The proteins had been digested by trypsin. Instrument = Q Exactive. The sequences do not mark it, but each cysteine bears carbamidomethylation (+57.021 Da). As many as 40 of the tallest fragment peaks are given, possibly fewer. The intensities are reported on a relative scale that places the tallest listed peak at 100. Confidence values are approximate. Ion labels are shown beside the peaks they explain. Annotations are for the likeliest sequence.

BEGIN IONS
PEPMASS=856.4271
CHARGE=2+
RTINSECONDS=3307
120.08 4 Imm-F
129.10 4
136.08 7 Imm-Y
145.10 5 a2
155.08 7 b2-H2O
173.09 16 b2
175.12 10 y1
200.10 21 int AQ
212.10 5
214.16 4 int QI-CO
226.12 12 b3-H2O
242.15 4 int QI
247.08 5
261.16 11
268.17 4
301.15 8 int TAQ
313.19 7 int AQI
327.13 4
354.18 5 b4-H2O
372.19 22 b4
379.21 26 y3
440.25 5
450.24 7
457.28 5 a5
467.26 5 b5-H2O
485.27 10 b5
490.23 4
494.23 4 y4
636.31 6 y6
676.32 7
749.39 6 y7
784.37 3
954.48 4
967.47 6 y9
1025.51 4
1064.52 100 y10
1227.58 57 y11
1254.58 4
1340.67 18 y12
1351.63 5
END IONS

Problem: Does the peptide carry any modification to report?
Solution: None.

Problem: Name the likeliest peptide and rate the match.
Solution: ATAQIYPSMLAADFGR (prob. 99%)
Likely interfering peptide: MDLPGGDAGLMYDSLR, 2+, precursor 855.89. Ions: b2 247.08, y6 784.37, y8 954.48, y9 1025.51, y12 1254.58, y13 1351.63